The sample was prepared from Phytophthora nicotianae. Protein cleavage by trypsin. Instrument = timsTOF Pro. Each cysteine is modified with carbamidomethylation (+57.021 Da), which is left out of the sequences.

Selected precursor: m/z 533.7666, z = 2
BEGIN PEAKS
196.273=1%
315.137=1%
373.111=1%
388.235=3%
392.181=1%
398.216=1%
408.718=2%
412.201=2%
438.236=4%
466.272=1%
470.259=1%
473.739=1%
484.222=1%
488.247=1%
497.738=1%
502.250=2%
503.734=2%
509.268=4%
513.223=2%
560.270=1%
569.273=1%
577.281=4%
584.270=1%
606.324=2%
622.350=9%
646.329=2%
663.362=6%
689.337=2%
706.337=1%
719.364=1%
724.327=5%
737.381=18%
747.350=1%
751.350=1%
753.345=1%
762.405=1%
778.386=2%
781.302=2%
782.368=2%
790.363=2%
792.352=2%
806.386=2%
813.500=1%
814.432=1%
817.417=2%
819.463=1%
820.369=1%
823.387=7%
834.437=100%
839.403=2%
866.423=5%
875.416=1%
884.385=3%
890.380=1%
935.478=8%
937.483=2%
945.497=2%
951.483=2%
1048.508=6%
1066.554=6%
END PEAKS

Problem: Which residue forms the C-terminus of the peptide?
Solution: Lysine [K].

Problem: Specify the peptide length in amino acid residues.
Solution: Length: 9 residues.

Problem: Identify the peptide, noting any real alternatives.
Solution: MTPDLAYQK - 99%

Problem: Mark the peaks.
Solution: {"834.437": "y7", "737.381": "y6", "622.350": "y5", "935.478": "y8", "438.236": "y3", "509.268": "y4", "817.417": "y7-NH3", "792.352": "b7", "408.718": "y7-H2O^2", "560.270": "internal PDLAY", "719.364": "y6-H2O"}

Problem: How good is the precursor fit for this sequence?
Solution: Computed m/z 533.7655, giving +2.0 ppm error.

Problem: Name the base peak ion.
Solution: Ion y7 is the peak at m/z 834.437: the last 7 residues (PDLAYQK), charge 1+.